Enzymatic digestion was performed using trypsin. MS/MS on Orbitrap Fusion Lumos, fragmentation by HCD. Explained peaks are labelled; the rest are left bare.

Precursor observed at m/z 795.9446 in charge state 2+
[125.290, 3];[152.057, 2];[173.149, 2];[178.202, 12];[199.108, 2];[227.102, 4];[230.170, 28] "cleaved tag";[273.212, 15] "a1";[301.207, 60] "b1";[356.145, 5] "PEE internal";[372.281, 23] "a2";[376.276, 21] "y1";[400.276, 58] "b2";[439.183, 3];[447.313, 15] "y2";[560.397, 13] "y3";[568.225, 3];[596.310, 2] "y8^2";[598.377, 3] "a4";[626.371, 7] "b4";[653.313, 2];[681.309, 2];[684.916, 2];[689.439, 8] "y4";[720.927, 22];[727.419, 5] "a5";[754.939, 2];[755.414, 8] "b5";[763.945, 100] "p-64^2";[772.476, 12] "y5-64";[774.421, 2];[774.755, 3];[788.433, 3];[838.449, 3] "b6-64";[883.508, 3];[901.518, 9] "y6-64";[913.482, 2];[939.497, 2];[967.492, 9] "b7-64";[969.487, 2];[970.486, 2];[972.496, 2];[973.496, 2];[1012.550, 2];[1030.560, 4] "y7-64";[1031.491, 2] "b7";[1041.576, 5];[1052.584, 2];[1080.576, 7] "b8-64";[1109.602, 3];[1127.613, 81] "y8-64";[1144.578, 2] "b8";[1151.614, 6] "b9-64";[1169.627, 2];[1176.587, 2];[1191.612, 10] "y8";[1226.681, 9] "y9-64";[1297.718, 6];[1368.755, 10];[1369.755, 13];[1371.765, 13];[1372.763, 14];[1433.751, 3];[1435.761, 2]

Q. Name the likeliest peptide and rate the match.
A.
  [+229.1629]-AVPEEM[+15.9949]ELAK[+229.1629] (secure)

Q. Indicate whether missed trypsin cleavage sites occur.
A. Missed cleavages: none.

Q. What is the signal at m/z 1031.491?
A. The peak at m/z 1031.491 belongs to b7, i.e. the first 7 residues (AVPEEME), charge 1+.

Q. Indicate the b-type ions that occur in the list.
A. b1, b2, b4, b5, b7 and b8.

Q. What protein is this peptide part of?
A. Dihydropyrimidine dehydrogenase [NADP(+)] (Dpyd, Q8CHR6), residues 372 to 381.